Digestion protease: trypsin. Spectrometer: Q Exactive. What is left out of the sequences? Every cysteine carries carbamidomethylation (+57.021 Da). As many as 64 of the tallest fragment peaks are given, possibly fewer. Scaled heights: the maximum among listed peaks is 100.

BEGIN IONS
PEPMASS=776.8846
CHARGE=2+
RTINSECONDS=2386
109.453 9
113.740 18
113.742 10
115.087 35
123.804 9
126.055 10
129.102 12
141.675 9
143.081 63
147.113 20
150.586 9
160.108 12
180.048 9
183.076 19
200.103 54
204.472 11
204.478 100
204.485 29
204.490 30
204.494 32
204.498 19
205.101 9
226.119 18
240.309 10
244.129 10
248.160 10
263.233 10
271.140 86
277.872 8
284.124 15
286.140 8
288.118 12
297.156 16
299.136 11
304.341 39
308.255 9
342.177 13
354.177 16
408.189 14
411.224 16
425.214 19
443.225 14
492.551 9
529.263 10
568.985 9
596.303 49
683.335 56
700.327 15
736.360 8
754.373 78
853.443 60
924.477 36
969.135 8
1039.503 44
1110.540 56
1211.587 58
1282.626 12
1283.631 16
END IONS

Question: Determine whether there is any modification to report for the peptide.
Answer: No, nothing to report.

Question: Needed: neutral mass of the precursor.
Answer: 1551.755 Da, found by subtracting 1.00728 from the m/z and multiplying the difference by 2.

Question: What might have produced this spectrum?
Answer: AAQATADAVASGQYTK
Probability correct: 0.99
Other contenders: none

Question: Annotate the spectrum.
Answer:
* 115.087 = a2
* 129.102 = y1-18
* 143.081 = b2
* 147.113 = y1
* 200.103 = int. AQ
* 226.119 = int. ATA-18
* 244.129 = int. ATA
* 248.160 = y2
* 271.140 = b3
* 286.140 = int. DAV
* 288.118 = int. TAD
* 342.177 = b4
* 411.224 = y3
* 425.214 = b5-18
* 443.225 = b5
* 596.303 = y5
* 683.335 = y6
* 700.327 = b8
* 736.360 = y7-18
* 754.373 = y7
* 853.443 = y8
* 924.477 = y9
* 1039.503 = y10
* 1110.540 = y11
* 1211.587 = y12
* 1282.626 = y13
* 1283.631 = y13 iso1

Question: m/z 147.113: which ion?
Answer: The peak at m/z 147.113 comes from y1, that is, the last residue (K), charge 1+.

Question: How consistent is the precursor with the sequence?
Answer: The theoretical value, m/z 776.8837, yields a relative error of +1.1 ppm.